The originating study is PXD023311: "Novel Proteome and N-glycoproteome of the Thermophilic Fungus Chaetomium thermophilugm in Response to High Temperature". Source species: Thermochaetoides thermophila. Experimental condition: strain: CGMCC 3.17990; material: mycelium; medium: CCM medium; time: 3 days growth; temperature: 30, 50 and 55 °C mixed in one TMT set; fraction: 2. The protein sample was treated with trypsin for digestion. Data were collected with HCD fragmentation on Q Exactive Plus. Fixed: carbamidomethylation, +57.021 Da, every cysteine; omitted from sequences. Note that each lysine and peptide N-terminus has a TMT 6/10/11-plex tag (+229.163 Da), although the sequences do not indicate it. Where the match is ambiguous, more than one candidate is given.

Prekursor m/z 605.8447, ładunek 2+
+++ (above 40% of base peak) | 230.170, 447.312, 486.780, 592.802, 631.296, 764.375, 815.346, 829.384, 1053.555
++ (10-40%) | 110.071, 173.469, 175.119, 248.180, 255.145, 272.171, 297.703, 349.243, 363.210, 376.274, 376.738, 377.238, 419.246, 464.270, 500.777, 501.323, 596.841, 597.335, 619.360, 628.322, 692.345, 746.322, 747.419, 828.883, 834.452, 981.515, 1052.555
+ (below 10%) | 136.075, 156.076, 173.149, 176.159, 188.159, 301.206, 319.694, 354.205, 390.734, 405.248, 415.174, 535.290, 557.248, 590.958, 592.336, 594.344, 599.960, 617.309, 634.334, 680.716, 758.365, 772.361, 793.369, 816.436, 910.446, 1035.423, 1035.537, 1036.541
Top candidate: FSQGDAK
Certainty: probable, 95%
PTMs: only the fixed ones
Calculated monoisotopic mass: 1209.6759 Da
Intensity explained: 31%
Bond coverage: 5 of 6
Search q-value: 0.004
Taxon: Chaetomium thermophilum
Specificity: one end was not made by the enzyme
Residues whose order the peaks leave open: G4-D5
Peak labels:
m/z 230.17: tag ion
m/z 349.24: a1
m/z 376.27: y1
m/z 377.24: b1
m/z 447.31: y2
m/z 464.27: b2
m/z 596.84: precursor-H2O^2
m/z 597.34: precursor-NH3^2
m/z 619.36: y4
m/z 747.42: y5
m/z 764.38: b5
m/z 816.44: y6-H2O
m/z 834.45: y6